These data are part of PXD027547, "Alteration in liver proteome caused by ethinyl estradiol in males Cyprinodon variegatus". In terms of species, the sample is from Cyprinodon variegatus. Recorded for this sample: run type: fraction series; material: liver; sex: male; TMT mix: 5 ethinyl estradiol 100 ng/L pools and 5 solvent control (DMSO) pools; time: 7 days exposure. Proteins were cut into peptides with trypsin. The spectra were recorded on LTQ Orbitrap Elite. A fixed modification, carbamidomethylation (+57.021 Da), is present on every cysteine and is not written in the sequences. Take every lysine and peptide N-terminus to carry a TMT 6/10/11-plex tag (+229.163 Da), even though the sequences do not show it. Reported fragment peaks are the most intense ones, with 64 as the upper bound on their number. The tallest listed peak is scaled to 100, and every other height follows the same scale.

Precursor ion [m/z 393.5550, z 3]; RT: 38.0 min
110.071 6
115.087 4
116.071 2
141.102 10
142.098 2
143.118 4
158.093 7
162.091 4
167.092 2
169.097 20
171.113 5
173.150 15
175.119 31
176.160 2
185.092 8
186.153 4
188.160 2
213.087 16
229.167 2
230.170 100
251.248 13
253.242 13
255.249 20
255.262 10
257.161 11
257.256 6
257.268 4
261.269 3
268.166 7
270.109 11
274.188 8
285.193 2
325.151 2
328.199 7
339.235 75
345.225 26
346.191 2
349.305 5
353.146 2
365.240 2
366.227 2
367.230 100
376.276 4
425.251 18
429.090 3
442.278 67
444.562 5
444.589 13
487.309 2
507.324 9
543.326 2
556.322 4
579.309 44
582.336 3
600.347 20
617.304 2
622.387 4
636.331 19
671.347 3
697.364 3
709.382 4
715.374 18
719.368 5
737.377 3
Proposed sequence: HPDGTPAVR
Estimated probability: 99%
Molecular formula: C48[13C]4H84N15[15N]O15
Calculated monoisotopic mass: 1177.6407 Da
Error: +2.1 ppm
Explained intensity: 79%
Observed mass: 1177.643 Da
Annotation:
110.071 6 imm H
115.087 4 ?
116.071 2 ?
141.102 10 int. PA-CO
142.098 2 ?
143.118 4 int. AV-CO
158.093 7 y1-NH3+
162.091 4 ?
167.092 2 ?
169.097 20 int. PA
171.113 5 int. AV
173.150 15 ?
175.119 31 y1+
176.160 2 ?
185.092 8 int. PD-CO
186.153 4 ?
188.160 2 ?
213.087 16 int. PD
229.167 2 ?
230.170 100 intact tag
251.248 13 ?
253.242 13 ?
255.249 20 ?
255.262 10 ?
257.161 11 y2-NH3+
257.256 6 ?
257.268 4 ?
261.269 3 ?
268.166 7 int. PAV
270.109 11 int. PDG
274.188 8 y2+
285.193 2 ?
325.151 2 ?
328.199 7 y3-NH3+
339.235 75 a1+
345.225 26 y3+
346.191 2 ?
349.305 5 ?
353.146 2 ?
365.240 2 ?
366.227 2 ?
367.230 100 b1+
376.276 4 ?
425.251 18 y4-NH3+
429.090 3 ?
442.278 67 y4+
444.562 5 ?
444.589 13 ?
487.309 2 ?
507.324 9 ?
543.326 2 y5+
556.322 4 ?
579.309 44 b3+
582.336 3 y6-H2O+
600.347 20 y6+
617.304 2 ?
622.387 4 ?
636.331 19 b4+
671.347 3 ?
697.364 3 y7-H2O+
709.382 4 a5+
715.374 18 y7+
719.368 5 b5-H2O+
737.377 3 b5+